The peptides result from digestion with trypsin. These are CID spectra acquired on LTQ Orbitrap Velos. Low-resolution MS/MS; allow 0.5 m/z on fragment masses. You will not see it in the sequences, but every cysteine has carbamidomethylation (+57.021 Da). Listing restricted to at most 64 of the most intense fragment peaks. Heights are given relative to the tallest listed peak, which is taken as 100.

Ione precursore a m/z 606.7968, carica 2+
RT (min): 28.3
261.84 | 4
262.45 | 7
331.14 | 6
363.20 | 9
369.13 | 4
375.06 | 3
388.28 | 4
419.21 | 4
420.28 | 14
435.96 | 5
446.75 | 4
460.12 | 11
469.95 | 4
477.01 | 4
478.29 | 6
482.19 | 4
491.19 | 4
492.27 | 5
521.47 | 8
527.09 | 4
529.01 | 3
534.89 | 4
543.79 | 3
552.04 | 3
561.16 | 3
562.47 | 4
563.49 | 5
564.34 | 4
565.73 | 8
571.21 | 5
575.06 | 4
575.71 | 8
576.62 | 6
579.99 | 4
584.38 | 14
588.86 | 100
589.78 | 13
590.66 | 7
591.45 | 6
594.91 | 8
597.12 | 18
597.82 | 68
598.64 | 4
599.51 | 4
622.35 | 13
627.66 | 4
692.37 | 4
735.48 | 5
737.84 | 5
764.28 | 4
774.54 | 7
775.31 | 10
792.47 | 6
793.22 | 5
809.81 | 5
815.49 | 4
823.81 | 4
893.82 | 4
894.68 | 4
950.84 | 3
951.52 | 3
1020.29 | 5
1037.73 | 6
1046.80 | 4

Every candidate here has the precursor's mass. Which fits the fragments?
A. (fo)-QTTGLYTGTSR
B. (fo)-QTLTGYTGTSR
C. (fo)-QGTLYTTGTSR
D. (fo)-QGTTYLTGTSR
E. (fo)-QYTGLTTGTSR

(fo)-QYTGLTTGTSR, choice E.

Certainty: 0.90
Interpreted peaks: 363.20: y3, 420.28: y4, 622.35: y6, 735.48: y7, 792.47: y8, 478.29: b4, 692.37: b6, 951.52: b9, 774.54: y8-H2O, 460.12: b4-H2O, 775.31: b7-H2O, 597.82: precursor-H2O^2+